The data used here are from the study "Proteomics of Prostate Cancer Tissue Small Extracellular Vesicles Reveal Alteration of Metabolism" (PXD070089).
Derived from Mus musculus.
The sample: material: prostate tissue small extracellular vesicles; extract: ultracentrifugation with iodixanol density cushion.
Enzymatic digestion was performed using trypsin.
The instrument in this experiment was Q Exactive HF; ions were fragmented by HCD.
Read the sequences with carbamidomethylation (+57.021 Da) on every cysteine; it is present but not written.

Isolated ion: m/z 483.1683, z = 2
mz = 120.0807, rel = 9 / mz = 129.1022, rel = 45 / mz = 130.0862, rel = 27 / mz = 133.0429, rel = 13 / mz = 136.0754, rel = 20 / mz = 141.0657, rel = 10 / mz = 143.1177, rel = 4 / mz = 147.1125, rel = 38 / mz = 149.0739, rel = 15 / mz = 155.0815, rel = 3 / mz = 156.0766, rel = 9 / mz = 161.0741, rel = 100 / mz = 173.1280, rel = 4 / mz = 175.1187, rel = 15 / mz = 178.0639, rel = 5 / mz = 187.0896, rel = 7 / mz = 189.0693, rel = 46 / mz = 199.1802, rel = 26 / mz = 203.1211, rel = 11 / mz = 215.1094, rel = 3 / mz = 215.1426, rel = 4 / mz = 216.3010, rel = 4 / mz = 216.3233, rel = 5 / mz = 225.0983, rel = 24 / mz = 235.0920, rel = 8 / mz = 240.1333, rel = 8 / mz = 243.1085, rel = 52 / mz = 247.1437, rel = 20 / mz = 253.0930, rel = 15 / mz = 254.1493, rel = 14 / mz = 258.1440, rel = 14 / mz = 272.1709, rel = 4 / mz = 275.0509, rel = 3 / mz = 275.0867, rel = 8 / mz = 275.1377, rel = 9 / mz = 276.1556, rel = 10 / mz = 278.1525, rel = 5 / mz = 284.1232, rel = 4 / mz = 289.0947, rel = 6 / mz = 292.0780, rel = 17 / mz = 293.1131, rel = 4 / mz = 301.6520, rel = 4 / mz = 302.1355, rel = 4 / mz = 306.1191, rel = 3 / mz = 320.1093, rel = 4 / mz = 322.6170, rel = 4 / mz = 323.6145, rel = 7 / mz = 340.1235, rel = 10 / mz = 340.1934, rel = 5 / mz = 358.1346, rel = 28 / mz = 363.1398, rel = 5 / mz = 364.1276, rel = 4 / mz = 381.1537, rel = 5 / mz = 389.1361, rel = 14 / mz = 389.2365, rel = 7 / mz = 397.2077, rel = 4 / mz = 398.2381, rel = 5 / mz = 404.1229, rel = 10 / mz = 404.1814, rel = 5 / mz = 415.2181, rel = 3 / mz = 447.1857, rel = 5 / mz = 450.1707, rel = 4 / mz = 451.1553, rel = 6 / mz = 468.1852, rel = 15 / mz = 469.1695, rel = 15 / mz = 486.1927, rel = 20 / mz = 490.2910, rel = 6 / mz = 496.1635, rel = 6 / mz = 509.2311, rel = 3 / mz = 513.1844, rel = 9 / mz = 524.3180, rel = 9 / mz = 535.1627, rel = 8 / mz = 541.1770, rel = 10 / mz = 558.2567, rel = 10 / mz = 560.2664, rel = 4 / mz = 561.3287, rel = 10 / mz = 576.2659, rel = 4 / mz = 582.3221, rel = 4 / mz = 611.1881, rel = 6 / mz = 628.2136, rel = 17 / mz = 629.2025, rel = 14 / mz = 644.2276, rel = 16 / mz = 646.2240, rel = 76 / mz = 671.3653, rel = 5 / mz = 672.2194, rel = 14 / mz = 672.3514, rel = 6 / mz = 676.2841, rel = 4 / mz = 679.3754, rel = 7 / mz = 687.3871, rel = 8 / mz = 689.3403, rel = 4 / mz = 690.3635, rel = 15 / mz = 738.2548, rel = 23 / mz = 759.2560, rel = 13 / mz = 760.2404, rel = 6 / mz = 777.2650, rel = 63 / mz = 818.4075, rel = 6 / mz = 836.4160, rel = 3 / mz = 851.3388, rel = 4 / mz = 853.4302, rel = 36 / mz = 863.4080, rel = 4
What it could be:
1. GMMCQDHS, high
Formula: C35H56N12O14S3
Precursor mass error: +2.0 ppm
Share of listed intensity explained: 47%
Bond coverage: 5 of 7
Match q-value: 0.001
Precursor neutral mass: 964.322 Da
Ions assigned:
* 133.0429 = immonium C(cam)
* 161.0741 = a2
* 189.0693 = b2
* 225.0983 = y2-H2O
* 243.1085 = y2
* 253.0930 = int(DH)
* 289.0947 = int(CQ)
* 292.0780 = int(MC)
* 320.1093 = b3
* 323.6145 = y5++
* 340.1235 = y3-H2O
* 358.1346 = y3
* 381.1537 = int(QDH)
* 389.1361 = y6++
* 404.1229 = int(CQD)
* 468.1852 = y4-H2O
* 469.1695 = y4-NH3
* 486.1927 = y4
* 535.1627 = int(MCQD)
* 628.2136 = y5-H2O
* 629.2025 = y5-NH3
* 646.2240 = y5
* 759.2560 = y6-H2O
* 760.2404 = y6-NH3
* 777.2650 = y6